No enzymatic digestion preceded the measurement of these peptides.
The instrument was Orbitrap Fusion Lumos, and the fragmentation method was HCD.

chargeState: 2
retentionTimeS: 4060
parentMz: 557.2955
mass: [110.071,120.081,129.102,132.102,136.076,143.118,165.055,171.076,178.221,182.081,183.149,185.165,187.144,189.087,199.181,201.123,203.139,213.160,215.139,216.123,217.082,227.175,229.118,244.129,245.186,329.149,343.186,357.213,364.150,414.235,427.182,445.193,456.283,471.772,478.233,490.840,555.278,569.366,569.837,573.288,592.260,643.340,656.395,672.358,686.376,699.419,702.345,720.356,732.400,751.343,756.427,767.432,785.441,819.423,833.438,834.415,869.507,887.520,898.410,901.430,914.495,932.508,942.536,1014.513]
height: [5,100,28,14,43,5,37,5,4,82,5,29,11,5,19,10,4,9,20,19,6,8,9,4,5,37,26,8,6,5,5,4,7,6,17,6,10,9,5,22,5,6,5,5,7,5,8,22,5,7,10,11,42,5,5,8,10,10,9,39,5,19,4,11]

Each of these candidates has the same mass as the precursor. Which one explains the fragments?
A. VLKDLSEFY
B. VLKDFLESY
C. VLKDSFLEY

Candidate A: VLKDLSEFY.

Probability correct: 0.99
What each peak is: 120.08 is imm F; 136.08 is imm Y; 182.08 is y1; 185.17 is a2; 189.09 is SE-CO internal; 201.12 is LS internal; 213.16 is b2; 217.08 is SE internal; 229.12 is DL internal; 244.13 is KD internal; 329.15 is y2; 357.21 is LKD internal; 364.15 is SEF internal; 445.19 is DLSE internal; 456.28 is b4; 569.37 is b5; 656.40 is b6; 767.43 is b7-H2O; 785.44 is b7; 901.43 is y7; 914.50 is b8-H2O; 932.51 is b8; 1014.51 is y8